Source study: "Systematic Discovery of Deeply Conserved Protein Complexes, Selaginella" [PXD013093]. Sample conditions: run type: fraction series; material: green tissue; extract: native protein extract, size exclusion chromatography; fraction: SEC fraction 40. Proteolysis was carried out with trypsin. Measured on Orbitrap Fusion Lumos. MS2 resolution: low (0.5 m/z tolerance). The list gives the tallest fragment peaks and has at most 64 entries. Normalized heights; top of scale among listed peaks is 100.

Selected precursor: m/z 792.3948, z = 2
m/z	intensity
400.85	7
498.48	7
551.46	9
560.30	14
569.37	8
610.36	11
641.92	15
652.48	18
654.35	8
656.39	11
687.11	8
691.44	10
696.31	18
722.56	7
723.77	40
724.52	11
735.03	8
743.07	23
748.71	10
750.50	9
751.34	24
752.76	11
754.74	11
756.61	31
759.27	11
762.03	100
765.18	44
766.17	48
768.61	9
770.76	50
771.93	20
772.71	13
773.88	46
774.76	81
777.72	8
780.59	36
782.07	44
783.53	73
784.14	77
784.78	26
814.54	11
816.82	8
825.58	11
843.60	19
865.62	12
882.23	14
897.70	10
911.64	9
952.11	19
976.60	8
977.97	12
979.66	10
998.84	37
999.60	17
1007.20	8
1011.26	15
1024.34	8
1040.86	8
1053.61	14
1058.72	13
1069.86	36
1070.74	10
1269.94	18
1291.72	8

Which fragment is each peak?
b4-17 = 498.48; y4 = 551.46; y5 = 652.48; y6 = 723.77; prec-18(2+) = 783.53; b8-18 = 843.60; y8 = 911.64; y9 = 998.84; y10 = 1069.86; y10 isotope = 1070.74; y12 = 1269.94

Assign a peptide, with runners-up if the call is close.
QWTVASSTATFTQR (firm)

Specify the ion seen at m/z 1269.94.
Identity of m/z 1269.94: y12 - the last 12 residues (TVASSTATFTQR), charge 1+.

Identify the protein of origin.
MACPF domain-containing protein (SELMODRAFT_404583, D8QVT0), residues 187 to 200; number of other genes with the same peptide: 6.

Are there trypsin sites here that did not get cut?
None present.